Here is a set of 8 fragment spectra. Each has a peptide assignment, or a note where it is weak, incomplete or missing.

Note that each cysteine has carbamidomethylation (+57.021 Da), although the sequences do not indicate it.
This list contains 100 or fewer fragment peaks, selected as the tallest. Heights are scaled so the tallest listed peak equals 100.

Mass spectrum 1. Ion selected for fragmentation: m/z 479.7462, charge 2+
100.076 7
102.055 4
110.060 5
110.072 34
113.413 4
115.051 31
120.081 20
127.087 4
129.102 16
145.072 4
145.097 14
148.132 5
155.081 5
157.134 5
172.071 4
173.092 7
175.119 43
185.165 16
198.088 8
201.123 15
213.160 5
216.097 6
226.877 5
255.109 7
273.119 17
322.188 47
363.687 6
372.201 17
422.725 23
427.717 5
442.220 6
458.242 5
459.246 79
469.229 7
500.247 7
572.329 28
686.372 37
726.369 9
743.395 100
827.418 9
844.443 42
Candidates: {"(carb)-ATGNLHFR": "90%"}
Calculated monoisotopic mass: 957.4781 Da | Mass error: -0.2 ppm
Explained peaks:
110.072  imm(H)
115.051  b1
120.081  imm(F)
172.071  GN internal
175.119  y1
198.088  b2-H2O
216.097  b2
255.109  b3-H2O
273.119  b3
322.188  y2
363.687  y6-NH3++
372.201  y6++
422.725  y7++
442.220  y3-NH3
459.246  y3
500.247  b5
572.329  y4
686.372  y5
726.369  y6-NH3
743.395  y6
827.418  y7-NH3
844.443  y7

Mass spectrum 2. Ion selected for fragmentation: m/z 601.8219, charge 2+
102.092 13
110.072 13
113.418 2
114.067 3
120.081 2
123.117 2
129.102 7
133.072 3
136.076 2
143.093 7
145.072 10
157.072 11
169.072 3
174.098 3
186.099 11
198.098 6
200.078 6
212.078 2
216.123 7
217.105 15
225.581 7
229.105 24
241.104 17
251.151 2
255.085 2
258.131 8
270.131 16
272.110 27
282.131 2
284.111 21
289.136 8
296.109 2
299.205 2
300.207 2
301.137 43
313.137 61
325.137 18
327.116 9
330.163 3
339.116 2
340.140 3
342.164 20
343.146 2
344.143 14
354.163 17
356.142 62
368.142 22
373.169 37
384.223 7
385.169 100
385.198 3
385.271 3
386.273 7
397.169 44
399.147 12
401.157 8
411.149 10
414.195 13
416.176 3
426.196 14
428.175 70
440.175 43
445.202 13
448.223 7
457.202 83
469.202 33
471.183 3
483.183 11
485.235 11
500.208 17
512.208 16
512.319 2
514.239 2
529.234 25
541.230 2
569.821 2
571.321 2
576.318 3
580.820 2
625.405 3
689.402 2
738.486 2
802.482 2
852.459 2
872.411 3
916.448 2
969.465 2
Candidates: no confident match

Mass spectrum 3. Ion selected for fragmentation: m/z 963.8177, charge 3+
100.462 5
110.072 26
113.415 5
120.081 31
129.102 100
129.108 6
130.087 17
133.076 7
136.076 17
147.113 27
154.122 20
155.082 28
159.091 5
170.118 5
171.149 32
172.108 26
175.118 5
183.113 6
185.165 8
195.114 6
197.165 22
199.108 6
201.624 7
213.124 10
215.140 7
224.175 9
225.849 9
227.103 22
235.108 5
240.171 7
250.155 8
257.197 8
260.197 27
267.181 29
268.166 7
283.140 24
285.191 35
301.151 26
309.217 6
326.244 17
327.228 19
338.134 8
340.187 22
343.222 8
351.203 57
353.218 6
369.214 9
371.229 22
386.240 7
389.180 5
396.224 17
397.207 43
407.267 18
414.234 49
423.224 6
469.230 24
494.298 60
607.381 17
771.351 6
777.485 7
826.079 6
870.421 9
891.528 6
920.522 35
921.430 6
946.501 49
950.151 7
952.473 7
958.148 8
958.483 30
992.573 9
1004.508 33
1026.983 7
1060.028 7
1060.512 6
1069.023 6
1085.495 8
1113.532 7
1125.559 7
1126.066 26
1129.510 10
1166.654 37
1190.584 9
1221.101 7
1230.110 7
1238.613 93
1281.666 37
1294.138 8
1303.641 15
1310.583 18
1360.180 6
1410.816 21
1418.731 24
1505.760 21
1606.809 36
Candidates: {"(carb)-KIEPELEGSSAVTSHDSSTNGLISFIK": "90%"}
Calculated monoisotopic mass: 2888.4403 Da | Mass error: -3.1 ppm
Explained peaks:
110.072  imm(H)
120.081  imm(F)
129.102  y1-H2O
130.087  y1-NH3
147.113  y1
172.108  b1
199.108  b3-NH3++
227.103  EP internal
235.108  SF internal
257.197  a2
260.197  y2
267.181  b2-H2O
268.166  b2-NH3
285.191  b2
340.187  IEP internal
371.229  GLIS internal
386.240  a3
396.224  b3-H2O
397.207  b3-NH3
407.267  y3
414.234  b3
469.230  IEPE internal
494.298  y4
607.381  y5
777.485  y7
826.079  y24+++
891.528  y8
958.148  precursor-NH3+++
992.573  y9
1004.508  y20++
1060.028  y21-H2O++
1060.512  y21-NH3++
1069.023  y21++
1085.495  b21++
1113.532  b10
1125.559  y22++
1230.110  y24-NH3++
1238.613  y24++
1281.666  y12
1294.138  y25-H2O++
1418.731  y13
1505.760  y14
1606.809  y15

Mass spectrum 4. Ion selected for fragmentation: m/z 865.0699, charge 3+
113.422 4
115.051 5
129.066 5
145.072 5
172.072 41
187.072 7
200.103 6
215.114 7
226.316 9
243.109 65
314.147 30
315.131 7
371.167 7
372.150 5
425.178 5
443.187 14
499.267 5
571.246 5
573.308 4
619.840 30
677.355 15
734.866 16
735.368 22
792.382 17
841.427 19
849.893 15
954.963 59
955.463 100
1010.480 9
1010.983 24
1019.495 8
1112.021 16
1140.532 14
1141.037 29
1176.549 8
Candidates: {"(carb)-AGAAGGEQPLDDDDGLARPGGGAAAAGGR": "90%"}
Calculated monoisotopic mass: 2592.1913 Da | Mass error: -1.3 ppm
Explained peaks:
115.051  b1
129.066  GA internal
172.072  b2
187.072  GE internal
200.103  GAA internal
215.114  a3
243.109  b3
314.147  b4
315.131  GEQ internal
371.167  b5
372.150  GGEQ internal
499.267  y12++
573.308  y7
619.840  y15++
677.355  y16++
734.866  y17++
735.368  y17++ isotope
792.382  y18++
841.427  y11
849.893  y19++
954.963  y21++
955.463  y21++ isotope
1010.480  y22-NH3++
1112.021  y24++
1140.532  y25++
1141.037  y25++ isotope

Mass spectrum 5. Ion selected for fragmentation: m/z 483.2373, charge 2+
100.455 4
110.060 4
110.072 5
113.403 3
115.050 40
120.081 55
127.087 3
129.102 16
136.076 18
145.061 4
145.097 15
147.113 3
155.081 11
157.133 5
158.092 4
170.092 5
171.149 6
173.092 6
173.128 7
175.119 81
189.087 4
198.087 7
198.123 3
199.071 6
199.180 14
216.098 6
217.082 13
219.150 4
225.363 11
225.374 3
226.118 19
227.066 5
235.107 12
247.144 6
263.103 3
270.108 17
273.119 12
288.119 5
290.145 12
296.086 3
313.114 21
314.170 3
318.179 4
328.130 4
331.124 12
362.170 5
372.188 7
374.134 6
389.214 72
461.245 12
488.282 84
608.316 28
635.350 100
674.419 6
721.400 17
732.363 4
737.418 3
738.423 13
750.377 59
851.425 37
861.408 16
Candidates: {"(carb)-ATDFVVDR": "85%"}
Calculated monoisotopic mass: 964.4614 Da | Mass error: -1.4 ppm
Explained peaks:
115.050  b1
120.081  imm(F)
158.092  y1-NH3
175.119  y1
189.087  TD-CO internal
198.087  b2-H2O
199.071  TD-H2O internal
216.098  b2
217.082  TD internal
219.150  FV-CO internal
235.107  DF-CO internal
247.144  FV internal
263.103  DF internal
273.119  y2-NH3
290.145  y2
313.114  b3-H2O
314.170  VVD internal
318.179  y5++
331.124  b3
362.170  DFV internal
372.188  y3-NH3
389.214  y3
488.282  y4
635.350  y5
732.363  y6-H2O
750.377  y6
851.425  y7

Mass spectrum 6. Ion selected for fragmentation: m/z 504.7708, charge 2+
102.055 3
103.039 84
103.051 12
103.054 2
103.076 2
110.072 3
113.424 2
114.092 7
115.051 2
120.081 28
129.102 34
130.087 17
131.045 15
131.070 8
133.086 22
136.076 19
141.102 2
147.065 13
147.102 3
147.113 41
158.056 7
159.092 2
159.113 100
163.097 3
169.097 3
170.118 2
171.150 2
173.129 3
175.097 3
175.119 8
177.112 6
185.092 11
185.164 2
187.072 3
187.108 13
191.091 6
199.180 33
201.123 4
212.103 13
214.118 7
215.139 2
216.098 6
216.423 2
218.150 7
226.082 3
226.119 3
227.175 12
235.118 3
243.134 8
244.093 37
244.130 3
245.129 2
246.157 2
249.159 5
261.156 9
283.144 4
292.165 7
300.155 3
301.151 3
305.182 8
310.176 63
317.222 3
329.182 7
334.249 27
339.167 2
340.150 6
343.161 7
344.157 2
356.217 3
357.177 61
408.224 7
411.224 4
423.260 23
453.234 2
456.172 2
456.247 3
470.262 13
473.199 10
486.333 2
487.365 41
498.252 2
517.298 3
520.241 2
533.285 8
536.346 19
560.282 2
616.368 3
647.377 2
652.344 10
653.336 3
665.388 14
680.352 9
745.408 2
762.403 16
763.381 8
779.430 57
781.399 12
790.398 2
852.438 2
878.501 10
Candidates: {"(carb)-SVNELIYK": "90%"}
Calculated monoisotopic mass: 1007.5288 Da | Mass error: -1.7 ppm
Explained peaks:
102.055  imm(E)
103.051  a1
129.102  y1-H2O
130.087  y1-NH3
131.045  b1
136.076  imm(Y)
147.113  y1
212.103  b2-H2O
292.165  y2-H2O
310.176  y2
339.167  NEL-H2O internal
343.161  VNE internal
344.157  b3
356.217  ELI internal
357.177  NEL internal
423.260  y3
456.172  b4-NH3
456.247  VNEL internal
470.262  NELI internal
473.199  b4
536.346  y4
647.377  y5-H2O
665.388  y5
762.403  y6-NH3
779.430  y6
878.501  y7

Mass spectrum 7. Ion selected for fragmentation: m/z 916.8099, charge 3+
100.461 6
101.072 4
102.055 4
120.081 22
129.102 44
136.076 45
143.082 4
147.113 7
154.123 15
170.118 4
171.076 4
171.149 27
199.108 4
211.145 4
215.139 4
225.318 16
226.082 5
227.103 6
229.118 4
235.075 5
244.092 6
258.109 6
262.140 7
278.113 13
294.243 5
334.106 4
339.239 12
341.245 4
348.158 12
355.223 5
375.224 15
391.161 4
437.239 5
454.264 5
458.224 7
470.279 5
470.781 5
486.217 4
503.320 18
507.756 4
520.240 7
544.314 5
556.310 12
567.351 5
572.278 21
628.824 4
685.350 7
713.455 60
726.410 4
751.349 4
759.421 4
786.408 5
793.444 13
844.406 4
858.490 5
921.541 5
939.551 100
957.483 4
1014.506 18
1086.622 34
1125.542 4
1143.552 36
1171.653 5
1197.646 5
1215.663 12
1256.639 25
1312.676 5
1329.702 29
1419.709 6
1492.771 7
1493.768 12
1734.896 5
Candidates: {"N(deam)ALKQETEVELYNEFPEPIKLDK": "75%", "NALKQ(deam)ETEVELYNEFPEPIKLDK": "15%"}
The fragments leave the site open.
Explained peaks under the best match:
101.072  imm(Q)
102.055  imm(E)
120.081  imm(F)
129.102  y1-H2O
136.076  imm(Y)
147.113  y1
199.108  PE-CO internal
211.145  PI internal
226.082  NE-H2O internal
227.103  PE internal
229.118  EV internal
244.092  NE internal
258.109  QE internal
262.140  y2
278.113  YN internal
339.239  PIK internal
375.224  y3
391.161  NEF internal
437.239  PEPI internal
458.224  b8++
470.279  y8++
470.781  y8++ isotope
503.320  y4
507.756  b9++
520.240  ELYN internal
556.310  b5
567.351  PIKLD internal
572.278  b10++
628.824  b11++
685.350  b6
713.455  y6
921.541  y8-H2O
939.551  y8
1014.506  b9
1086.622  y9
1125.542  b10-H2O
1143.552  b10
1197.646  y10-H2O
1215.663  y10
1256.639  b11
1312.676  y11-NH3
1329.702  y11
1419.709  b12
1492.771  y12
1493.768  y12 isotope
1734.896  y14

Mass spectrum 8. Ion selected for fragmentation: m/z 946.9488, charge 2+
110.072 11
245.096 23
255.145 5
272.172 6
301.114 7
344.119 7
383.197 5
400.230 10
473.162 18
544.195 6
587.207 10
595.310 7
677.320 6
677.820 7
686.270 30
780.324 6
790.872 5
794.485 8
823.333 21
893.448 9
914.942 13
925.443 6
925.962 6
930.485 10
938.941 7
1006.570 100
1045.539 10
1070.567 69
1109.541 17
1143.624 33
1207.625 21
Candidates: {"(carb)-GDQENVHPDVM(ox)LVQPR": "40%"}
Explained peaks:
110.072  imm(H)
255.145  y2-NH3
272.172  y2
344.119  b3
400.230  y3
473.162  b4
587.207  b5
595.310  y10-H2O++
686.270  b6
794.485  y7-CH4SO
823.333  b7
1006.570  y9-CH4SO
1070.567  y9
1143.624  y10-CH4SO
1207.625  y10

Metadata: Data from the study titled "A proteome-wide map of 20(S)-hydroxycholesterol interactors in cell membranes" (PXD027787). Source organism: Mus musculus. Recorded for this sample: strain: NIH3T3; material: cell lysate; extract: biotinylated 20(S)-hydroxycholesterol probe pulldown. The peptides come from proteins digested with trypsin. Fragmentation was carried out by HCD.